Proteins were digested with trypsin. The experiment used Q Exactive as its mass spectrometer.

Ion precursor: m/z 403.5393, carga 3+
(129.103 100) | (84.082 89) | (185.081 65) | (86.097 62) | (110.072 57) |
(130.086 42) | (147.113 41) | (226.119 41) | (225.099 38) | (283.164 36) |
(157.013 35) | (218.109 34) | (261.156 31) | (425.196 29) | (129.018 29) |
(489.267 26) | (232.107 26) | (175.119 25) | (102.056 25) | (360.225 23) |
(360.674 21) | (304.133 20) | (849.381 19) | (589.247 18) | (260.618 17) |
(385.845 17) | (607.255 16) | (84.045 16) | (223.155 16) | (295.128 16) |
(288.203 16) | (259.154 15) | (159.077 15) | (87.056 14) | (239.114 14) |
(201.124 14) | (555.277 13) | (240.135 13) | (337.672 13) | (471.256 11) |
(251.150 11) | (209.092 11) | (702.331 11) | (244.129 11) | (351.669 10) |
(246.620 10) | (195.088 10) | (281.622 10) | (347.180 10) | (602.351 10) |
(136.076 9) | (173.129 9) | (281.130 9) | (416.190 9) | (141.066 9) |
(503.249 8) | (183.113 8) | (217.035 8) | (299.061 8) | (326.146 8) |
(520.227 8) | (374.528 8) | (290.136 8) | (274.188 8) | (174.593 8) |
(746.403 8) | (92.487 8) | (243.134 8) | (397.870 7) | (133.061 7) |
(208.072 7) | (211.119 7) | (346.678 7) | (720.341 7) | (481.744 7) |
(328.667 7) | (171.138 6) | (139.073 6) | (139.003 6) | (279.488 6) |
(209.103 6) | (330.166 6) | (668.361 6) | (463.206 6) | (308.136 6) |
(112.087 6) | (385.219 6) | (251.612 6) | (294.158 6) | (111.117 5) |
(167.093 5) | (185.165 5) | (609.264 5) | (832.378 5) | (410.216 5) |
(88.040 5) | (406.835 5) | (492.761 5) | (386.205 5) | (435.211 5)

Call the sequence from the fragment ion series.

The uncharged mass of the precursor at m/z 403.5393 (3+) is 1207.596 Da.

y fragments, read from the C-terminus, starting with one water and one proton (19.018):
y1 147.113: +128.095 = K
y2 261.156: +114.043 = N
y3 360.225: +99.069 = V
y4 489.267: +129.042 = E
y5 602.351: +113.084 = L/I
y7 746.403: +144.052 = a gap consistent with G + S
From the last y ion to the whole peptide (MH+): 462.20 = an unresolved gap

Reading from the N-terminal end, the b series starts at a proton (1.007):
b2 225.099: +224.092 = a gap consistent with H + S
b3 326.146: +101.047 = T
b4 463.206: +137.060 = H
b5 520.227: +57.021 = G
b6 607.255: +87.028 = S
b7 720.341: +113.086 = L/I
b8 849.381: +129.040 = E
Gap from the last b ion to MH+ - H2O: 341.21 = an unresolved gap

Result: (224.092 Da)THGSLEVNK, incomplete where a mass is shown. Read L as L or I.

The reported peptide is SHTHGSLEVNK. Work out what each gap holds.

SH weighs 224.091, for the gap of 224.092.
The whole peptide comes to 1207.595 Da, against 1207.596 measured.

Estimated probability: 99%
Assigned peaks: imm E-H2O at 84.045, imm K-NH3 at 84.082, imm L/I at 86.097, imm N at 87.056, imm E at 102.056, imm H at 110.072, y1-H2O+ at 129.103, y1-NH3+ at 130.086, y1+ at 147.113, b2+ at 225.099, b4++ at 232.107, y2-NH3+ at 244.129, b5-H2O++ at 251.612, b5++ at 260.618, y2+ at 261.156, b6-H2O++ at 295.128, b6++ at 304.133, b3-H2O+ at 308.136, b3+ at 326.146, internal SLE at 330.166, b7-H2O++ at 351.669, y3+ at 360.225, b7++ at 360.674, y10+++ at 374.528, b8-H2O++ at 416.190, b8++ at 425.196, a4+ at 435.211, b4+ at 463.206, y4-H2O+ at 471.256, y4+ at 489.267, y9++ at 492.761, b5+ at 520.227, b6-H2O+ at 589.247, y5+ at 602.351, b6+ at 607.255, b7-H2O+ at 702.331, b7+ at 720.341, y7+ at 746.403, b8+ at 849.381